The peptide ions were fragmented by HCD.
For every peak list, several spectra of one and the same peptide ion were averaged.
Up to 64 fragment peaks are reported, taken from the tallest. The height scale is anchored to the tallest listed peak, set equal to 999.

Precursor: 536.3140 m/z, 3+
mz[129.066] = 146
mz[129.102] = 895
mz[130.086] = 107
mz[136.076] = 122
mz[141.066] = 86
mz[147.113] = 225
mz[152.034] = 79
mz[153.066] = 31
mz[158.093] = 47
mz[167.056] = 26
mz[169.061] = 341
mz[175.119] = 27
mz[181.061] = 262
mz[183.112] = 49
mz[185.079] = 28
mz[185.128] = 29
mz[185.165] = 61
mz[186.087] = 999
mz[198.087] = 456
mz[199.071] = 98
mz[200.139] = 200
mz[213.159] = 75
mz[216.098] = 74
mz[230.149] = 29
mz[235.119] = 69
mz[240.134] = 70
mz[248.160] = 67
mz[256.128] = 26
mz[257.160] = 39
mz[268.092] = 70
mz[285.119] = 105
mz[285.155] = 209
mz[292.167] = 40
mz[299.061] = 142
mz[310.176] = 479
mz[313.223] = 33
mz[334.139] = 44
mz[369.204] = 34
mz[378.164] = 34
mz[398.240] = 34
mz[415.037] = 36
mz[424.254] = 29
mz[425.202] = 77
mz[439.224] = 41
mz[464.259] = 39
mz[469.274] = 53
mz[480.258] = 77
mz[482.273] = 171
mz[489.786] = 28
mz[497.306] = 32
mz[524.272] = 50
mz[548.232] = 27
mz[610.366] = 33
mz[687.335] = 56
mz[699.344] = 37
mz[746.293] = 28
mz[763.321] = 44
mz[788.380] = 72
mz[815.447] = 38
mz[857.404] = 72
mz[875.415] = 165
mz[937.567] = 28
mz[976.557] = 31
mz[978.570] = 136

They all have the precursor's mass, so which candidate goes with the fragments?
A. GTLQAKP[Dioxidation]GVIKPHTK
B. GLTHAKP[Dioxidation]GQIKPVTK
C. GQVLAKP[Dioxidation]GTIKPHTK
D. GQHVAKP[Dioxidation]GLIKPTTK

Chosen: C (GQVLAKP[Dioxidation]GTIKPHTK).

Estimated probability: 0.99
What each peak is:
mz,ion
186.087,b(2)
129.102,y(1)-H2O
169.061,b(2)-NH3
147.113,y(1)
285.155,b(3)
482.273,y(4)
130.086,y(1)-NH3
248.160,y(2)
469.274,b(5)
158.093,a(2)
257.160,a(3)
464.259,y(4)-H2O
398.240,b(4)
313.223,internal LAK
610.366,y(5)
230.149,y(2)-H2O